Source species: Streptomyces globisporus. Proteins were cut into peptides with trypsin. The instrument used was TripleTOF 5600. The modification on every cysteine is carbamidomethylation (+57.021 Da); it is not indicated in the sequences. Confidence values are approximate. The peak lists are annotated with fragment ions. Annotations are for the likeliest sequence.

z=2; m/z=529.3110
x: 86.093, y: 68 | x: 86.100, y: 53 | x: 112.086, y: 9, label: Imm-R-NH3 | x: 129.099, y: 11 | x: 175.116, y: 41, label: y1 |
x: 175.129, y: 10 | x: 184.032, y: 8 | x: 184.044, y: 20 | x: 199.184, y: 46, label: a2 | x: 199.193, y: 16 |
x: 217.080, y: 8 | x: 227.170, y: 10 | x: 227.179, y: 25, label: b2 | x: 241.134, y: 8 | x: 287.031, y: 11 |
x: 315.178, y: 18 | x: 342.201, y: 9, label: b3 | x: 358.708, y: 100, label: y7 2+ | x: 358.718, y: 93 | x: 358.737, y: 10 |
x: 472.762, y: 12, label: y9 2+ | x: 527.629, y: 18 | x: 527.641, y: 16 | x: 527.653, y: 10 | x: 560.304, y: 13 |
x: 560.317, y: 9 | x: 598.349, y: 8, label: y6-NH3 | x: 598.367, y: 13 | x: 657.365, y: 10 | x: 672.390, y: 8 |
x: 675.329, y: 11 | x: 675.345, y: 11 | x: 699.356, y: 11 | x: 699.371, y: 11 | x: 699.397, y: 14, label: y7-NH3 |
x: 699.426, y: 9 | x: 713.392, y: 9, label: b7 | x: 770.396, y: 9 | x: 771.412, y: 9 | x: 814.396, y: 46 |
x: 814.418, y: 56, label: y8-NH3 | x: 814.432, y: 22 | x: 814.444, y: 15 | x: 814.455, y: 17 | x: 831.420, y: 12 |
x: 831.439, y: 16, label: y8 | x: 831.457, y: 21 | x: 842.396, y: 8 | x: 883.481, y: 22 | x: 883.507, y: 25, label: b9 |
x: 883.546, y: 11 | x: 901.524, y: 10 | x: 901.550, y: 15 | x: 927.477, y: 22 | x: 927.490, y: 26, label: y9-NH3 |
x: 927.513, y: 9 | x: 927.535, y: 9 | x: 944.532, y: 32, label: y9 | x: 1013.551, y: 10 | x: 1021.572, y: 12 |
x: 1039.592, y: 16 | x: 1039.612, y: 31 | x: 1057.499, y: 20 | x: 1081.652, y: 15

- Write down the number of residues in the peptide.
  Its length is 10 residues.

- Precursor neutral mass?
  Evaluating 2 × (m/z − 1.00728) gives 1056.607 Da.

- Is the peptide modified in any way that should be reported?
  No modifications to list.

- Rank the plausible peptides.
  ILDTGGRVAR
Probability correct: 98%

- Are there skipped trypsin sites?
  1: after R7.

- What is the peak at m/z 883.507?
  What appears at m/z 883.507 is b9, namely the first 9 residues (ILDTGGRVA), charge 1+.

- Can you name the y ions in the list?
  y1, y7, y8 and y9.